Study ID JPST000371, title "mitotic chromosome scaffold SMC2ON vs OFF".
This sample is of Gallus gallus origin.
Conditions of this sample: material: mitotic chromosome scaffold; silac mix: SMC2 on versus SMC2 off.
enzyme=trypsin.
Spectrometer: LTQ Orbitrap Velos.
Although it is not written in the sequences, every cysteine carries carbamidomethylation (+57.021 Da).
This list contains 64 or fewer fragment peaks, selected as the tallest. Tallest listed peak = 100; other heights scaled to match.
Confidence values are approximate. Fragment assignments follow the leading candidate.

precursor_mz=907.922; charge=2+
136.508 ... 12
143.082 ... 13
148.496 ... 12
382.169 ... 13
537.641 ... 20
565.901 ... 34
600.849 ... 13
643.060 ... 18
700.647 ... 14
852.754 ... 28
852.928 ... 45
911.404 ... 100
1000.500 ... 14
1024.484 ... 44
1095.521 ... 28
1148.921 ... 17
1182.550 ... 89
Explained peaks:
m/z 911.40: y(9)
m/z 1024.48: y(10) +L
m/z 1095.52: y(11) +A
m/z 1182.55: y(12) +S
m/z 143.08: b(2) +AA
Matches: {"AASSTSQSALSNSSNTSSK": "highly likely"}
PTMs: none; Backbone bonds with an ion: 5 of 18; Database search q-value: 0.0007; Observed mass: 1813.829 Da